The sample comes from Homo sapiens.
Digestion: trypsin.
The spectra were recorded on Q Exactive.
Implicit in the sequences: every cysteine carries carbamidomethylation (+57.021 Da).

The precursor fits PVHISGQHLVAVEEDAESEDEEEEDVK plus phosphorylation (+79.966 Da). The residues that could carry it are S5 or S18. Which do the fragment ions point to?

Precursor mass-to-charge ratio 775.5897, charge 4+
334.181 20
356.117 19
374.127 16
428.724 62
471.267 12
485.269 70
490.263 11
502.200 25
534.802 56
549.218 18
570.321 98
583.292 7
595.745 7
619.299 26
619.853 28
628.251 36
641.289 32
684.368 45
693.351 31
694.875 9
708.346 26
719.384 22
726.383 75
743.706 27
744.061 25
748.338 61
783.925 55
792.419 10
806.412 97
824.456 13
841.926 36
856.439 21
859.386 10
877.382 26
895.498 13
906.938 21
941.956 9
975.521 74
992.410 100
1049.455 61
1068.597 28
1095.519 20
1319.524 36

The evidence from b_9 2+ at 485.269, b_11 2+ at 570.321 and b_15 2+ at 806.412 fits S18 and not S5. The modification is placed on S18, which gives PVHISGQHLVAVEEDAES[Phospho]EDEEEEDVK.

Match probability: 99%
Fragment annotation: 334.18 -> b_3, 428.72 -> b_8 2+, 485.27 -> b_9 2+, 534.80 -> b_10 2+, 570.32 -> b_11 2+, 595.75 -> y_10-H3PO4 2+, 619.30 -> y_5, 619.85 -> b_12 2+, 684.37 -> b_13 2+, 719.38 -> b_7, 748.34 -> y_6, 806.41 -> b_15 2+, 841.93 -> b_16 2+, 856.44 -> b_8, 877.38 -> y_7, 992.41 -> y_8, 1068.60 -> b_10, 1319.52 -> y_11-H3PO4